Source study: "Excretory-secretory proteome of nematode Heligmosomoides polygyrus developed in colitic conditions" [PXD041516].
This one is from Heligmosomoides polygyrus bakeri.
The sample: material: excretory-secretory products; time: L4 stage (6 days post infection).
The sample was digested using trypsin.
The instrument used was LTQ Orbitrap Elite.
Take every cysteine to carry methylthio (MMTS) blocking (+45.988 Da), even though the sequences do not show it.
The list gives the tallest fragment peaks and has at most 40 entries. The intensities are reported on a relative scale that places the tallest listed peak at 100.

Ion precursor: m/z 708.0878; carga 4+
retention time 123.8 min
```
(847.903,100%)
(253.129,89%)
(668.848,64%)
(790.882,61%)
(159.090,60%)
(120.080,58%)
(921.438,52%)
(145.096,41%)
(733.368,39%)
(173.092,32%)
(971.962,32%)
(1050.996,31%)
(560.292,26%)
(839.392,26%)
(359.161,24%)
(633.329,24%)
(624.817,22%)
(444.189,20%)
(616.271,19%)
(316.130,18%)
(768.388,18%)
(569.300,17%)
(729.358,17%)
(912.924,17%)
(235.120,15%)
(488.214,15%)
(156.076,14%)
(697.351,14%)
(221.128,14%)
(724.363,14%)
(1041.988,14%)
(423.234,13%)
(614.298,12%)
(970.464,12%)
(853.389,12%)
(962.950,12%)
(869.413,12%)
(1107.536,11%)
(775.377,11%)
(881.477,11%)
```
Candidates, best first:
- TAWEQLGTTFNDEAQQQLAHHGLPH, 0.99
Modifications: none | Theoretical neutral mass: 2828.3267 Da | Precursor mass error: -1.6 ppm | Bond coverage: 19 of 24 | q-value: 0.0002 | Taxon: Heligmosomoides polygyrus | Measured neutral mass: 2828.322 Da | Cleavage: one end was not made by the enzyme | Order not fixed by the main ion series: T1-A2, W3-E4, G7-T8, G22-L23
Identified fragments: y15++ at 847.903 | y2 at 253.129 | y12++ at 668.848 | y14++ at 790.882 | imm. W at 159.090 | imm. F at 120.080 | y16++ at 921.438 | a2 at 145.096 | y13++ at 733.368 | b2 at 173.092 | y17++ at 971.962 | y19++ at 1050.996 | y5 at 560.292 | y15-NH3++ at 839.392 | y11++ at 633.329 | y11-NH3++ at 624.817 | int(WEQ) at 444.189 | b5 at 616.271 | int(WE) at 316.130 | y7 at 768.388 | y10++ at 569.300 | b6 at 729.358 | y16-NH3++ at 912.924 | y2-H2O at 235.120 | b4 at 488.214 | y1 at 156.076 | y6 at 697.351 | y13-H2O++ at 724.363 | y19-H2O++ at 1041.988 | y4 at 423.234 | b9-H2O at 970.464 | y17-H2O++ at 962.950 | b8-H2O at 869.413 | y20++ at 1107.536 | y8 at 881.477